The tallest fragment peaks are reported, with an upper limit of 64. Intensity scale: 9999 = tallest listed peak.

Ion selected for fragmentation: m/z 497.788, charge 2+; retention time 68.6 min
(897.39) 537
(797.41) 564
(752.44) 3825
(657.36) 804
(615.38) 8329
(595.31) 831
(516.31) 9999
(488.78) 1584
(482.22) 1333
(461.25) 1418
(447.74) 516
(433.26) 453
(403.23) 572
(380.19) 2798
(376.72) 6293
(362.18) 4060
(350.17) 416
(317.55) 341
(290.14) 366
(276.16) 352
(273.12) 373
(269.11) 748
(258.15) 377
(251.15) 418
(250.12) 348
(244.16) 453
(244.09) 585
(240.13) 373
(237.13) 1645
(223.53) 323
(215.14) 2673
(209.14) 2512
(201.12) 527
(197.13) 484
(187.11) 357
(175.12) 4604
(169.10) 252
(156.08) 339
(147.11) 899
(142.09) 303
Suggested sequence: EIHVLLDR, probability 0.85 / EIHVILDR, probability 0.10
PTMs: none
Molecular formula: C44H75N13O13
Calculated mass: 993.5607 Da
Share of listed intensity explained: 82%
Bond coverage: 7 of 7
Neutral mass: 993.561 Da
Order taken from the database: none
Peak annotations for the leading candidate: y1 175.12, internal HV-CO 209.14, a2 215.14, internal HV 237.13, b4 2+ 240.13, internal IH 251.15, y2-NH3 273.12, y2 290.14, b3-H2O 362.18, y6 2+ 376.72, b3 380.19, y3 403.23, y7 2+ 433.26, b4-H2O 461.25, p-H2O 2+ 488.78, y4 516.31, y5 615.38, y6 752.44

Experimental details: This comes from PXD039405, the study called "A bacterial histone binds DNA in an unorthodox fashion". Sample conditions: organism: Bdellovibrio bacteriovorus; material: cells; extract: whole cell extract; method: Q Exactive, HCD, 120 min gradient. The protease here was trypsin. Peptide fragmentation: HCD.